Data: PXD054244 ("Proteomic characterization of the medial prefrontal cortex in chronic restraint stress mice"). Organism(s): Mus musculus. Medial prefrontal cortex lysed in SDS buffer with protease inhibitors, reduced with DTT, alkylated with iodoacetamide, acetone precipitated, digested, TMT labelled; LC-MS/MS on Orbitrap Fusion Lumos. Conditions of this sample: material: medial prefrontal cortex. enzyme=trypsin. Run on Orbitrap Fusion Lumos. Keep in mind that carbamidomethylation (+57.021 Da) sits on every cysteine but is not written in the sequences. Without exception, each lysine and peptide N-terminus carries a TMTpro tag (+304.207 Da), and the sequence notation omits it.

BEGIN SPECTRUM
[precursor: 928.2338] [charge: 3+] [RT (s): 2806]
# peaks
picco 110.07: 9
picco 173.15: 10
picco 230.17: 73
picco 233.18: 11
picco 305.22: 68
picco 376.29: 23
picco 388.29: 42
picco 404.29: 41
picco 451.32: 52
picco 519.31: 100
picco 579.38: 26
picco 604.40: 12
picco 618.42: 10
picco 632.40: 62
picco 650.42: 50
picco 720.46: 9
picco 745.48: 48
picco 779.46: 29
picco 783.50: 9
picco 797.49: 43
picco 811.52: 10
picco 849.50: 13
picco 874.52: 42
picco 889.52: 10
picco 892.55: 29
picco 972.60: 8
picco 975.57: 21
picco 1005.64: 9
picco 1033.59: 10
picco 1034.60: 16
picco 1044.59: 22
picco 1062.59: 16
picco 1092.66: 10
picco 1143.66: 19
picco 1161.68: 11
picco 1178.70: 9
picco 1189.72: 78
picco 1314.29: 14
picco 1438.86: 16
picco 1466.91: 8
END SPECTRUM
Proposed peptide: VDIIETSVKPSILEAQK
Probability correct: 99%
PTMs: only the fixed ones
Molecular formula: C107[13C]21H219N23[15N]6O37
Precursor mass error: +4.4 ppm
Bond coverage: 15 of 16
Protein match: Elongator complex protein 1 (Elp1, Q7TT37)
Annotation:
451.32 y_1 +K
579.38 y_2 +Q
650.42 y_3 +A
779.46 y_4 +E
892.55 y_5 +L
1005.64 y_6 +I
1092.66 y_7 +S
1189.72 y_8 +P
811.52 y_9(2+) +K
404.29 b_1 +V
519.31 b_2 +D
632.40 b_3 +I
745.48 b_4 +I
874.52 b_5 +E
975.57 b_6 +T
1161.68 b_8 +SV
797.49 b_9(2+) +K
1044.59 b_7-H2O
1143.66 b_8-H2O
376.29 a_1
604.40 a_3
720.46 internal-TSVK
305.22 intact tag